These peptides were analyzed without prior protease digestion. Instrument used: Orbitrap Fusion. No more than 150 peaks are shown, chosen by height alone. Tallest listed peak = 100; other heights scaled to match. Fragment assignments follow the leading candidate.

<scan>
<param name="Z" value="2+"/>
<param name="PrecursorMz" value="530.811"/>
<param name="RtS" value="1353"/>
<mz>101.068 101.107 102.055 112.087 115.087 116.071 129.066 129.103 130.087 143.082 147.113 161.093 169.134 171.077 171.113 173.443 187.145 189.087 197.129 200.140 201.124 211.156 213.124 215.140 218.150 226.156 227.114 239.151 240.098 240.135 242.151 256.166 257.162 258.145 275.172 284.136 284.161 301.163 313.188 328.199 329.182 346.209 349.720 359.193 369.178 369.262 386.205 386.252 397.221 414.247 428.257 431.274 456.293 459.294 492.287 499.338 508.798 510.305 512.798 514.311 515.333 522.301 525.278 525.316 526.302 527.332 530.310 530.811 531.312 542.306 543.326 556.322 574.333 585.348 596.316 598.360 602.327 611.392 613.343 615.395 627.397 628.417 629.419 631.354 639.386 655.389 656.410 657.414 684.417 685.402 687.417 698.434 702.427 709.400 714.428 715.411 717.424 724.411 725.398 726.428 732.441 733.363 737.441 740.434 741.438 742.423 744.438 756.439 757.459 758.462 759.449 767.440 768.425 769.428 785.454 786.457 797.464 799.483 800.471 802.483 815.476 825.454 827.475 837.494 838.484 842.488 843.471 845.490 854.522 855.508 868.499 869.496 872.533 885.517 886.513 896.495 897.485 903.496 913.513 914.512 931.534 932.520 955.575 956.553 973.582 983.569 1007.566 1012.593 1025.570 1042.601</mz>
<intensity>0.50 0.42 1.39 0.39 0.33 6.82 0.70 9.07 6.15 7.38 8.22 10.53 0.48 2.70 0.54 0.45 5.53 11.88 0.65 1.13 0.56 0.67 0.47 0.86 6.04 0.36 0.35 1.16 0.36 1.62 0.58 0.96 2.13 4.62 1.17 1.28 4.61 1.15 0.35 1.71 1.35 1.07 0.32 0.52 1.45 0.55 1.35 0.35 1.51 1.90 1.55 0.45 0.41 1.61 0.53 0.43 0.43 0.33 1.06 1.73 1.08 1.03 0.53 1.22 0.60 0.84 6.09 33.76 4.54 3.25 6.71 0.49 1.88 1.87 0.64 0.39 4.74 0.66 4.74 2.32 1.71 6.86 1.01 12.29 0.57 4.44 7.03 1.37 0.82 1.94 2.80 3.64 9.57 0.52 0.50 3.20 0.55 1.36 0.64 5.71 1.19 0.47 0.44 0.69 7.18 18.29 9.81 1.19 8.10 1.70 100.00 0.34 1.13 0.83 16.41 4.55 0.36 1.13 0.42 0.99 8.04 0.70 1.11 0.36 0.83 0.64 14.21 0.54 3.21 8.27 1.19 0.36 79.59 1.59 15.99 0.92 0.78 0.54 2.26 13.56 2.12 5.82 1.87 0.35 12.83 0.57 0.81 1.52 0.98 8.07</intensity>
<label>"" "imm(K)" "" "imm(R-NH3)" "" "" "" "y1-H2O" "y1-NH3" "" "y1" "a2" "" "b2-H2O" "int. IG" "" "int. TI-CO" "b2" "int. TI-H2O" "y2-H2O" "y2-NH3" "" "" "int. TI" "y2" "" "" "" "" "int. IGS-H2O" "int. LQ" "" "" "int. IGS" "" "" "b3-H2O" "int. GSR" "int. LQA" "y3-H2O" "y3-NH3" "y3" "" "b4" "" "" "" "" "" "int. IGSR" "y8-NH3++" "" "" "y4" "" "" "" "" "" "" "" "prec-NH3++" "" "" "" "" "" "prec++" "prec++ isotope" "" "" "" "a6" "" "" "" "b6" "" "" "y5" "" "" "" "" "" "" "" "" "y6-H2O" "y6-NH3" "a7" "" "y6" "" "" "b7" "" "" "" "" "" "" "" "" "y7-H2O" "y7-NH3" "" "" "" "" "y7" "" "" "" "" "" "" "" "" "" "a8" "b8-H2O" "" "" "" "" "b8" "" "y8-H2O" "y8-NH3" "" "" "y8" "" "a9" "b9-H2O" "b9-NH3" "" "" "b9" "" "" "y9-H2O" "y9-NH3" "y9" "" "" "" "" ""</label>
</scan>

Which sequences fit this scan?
{"STIGSRLQAK": "99%"}
Probably mixed in: RVISSIEQK (2+, m/z 530.31): 275.172 (y2); 369.262 (b3); 456.293 (b4); 543.326 (b5); 656.410 (b6); 785.454 (b7); 913.513 (b8)